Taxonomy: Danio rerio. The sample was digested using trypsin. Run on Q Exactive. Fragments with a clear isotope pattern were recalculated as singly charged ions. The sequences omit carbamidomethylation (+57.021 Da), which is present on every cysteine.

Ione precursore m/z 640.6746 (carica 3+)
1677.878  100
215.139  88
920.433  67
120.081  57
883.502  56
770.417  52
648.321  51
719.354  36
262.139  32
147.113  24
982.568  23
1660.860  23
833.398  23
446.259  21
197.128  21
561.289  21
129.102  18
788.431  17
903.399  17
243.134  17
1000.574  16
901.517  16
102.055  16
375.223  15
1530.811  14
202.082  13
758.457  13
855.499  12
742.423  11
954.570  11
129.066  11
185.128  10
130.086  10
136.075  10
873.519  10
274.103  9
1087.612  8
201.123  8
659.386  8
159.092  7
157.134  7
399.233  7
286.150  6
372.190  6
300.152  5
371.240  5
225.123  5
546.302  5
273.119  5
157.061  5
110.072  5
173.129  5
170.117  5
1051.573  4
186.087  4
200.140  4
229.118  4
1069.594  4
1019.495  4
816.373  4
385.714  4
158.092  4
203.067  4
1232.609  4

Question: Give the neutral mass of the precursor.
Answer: The value is 1919.002 Da, the product of (m/z − 1.00728) and 3.

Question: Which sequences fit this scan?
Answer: {"EIFLRELVSNASDALDK": "high, 99%"}

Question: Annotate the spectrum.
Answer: 1677.878 = y15 | 215.139 = a2 | 920.433 = y9 | 120.081 = F immonium | 883.502 = b7-H2O | 770.417 = b6-H2O | 648.321 = y6 | 719.354 = y7 | 262.139 = y2 | 147.113 = y1 | 982.568 = b8-H2O | 1660.860 = y15-NH3 | 833.398 = y8 | 446.259 = y4 | 561.289 = y5 | 129.102 = y1-H2O | 788.431 = b6 | 903.399 = y9-NH3 | 243.134 = b2 | 1000.574 = b8 | 901.517 = b7 | 102.055 = a1 | 375.223 = y3 | 1530.811 = y14 | 202.082 = int(SN) | 185.128 = int(AL) | 130.086 = y1-NH3 | 873.519 = a7 | 274.103 = int(ASD) | 1087.612 = b9 | 201.123 = int(LD-CO) | 659.386 = b5 | 157.134 = int(AL-CO) | 399.233 = int(LRE) | 286.150 = int(RE) | 372.190 = b3-H2O | 225.123 = b2-H2O | 546.302 = int(FLRE) | 273.119 = int(SNA) | 186.087 = int(NA) | 229.118 = int(LD) | 1069.594 = b9-H2O | 1019.495 = y10 | 816.373 = y8-NH3 | 385.714 = b6-H2O(2+) | 158.092 = int(NA-CO) | 203.067 = int(SD)